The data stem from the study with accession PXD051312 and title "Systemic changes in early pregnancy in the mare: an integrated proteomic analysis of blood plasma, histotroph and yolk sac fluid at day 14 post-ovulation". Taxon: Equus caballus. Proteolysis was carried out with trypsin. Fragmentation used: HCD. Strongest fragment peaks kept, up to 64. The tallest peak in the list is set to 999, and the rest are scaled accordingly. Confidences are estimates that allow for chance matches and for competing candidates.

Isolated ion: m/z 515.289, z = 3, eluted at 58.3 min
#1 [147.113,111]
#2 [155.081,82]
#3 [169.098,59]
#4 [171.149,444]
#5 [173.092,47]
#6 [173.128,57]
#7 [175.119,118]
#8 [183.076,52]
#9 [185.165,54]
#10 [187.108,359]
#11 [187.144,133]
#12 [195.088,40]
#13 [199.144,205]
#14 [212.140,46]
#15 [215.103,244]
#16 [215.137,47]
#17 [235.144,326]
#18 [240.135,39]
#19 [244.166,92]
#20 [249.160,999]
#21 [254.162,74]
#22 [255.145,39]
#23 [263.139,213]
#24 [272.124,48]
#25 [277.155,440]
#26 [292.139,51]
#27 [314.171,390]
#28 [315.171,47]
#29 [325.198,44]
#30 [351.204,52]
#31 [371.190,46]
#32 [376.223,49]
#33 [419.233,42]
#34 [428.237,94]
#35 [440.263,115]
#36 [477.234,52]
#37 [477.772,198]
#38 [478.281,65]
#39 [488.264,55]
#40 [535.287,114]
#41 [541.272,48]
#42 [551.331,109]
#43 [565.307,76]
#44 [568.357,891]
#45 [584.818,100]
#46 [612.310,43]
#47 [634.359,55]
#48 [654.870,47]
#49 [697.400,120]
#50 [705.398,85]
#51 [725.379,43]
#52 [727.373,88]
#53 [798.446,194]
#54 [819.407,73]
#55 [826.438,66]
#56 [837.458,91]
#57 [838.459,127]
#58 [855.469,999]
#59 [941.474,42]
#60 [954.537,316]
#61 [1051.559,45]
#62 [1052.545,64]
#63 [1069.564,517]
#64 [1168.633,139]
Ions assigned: y1 = 147.113 | y2 = 244.166 | y5 = 568.357 | y6 = 697.400 | y7 = 798.446 | y8 = 855.469 | y8(2+) = 428.237 | y9 = 954.537 | y9(2+) = 477.772 | y10 = 1069.564 | y10(2+) = 535.287 | y11 = 1168.633 | y11(2+) = 584.818 | y12(2+) = 634.359 | b2 = 277.155 | b3 = 376.223 | y5-17 = 551.331 | y8-18 = 837.458 | y8-18(2+) = 419.233 | y10-18 = 1051.559 | y10-17 = 1052.545 | a2 = 249.160 | AP internal = 169.098 | VV-28 internal = 171.149 | VD-28 internal = 187.108 | VV internal = 199.144 | VD internal = 215.103 | YV-28 internal = 235.144 | PR internal = 254.162 | YV internal = 263.139 | DVG internal = 272.124 | VVD internal = 314.171 | PRA internal = 325.198 | VDVG internal = 371.190 | YVVD internal = 477.234
Candidate: IYVVDVGTEPRAPK [0.99]
Measured neutral mass: 1542.845 Da; Order not shown by the fragments: I1-Y2, P10-A12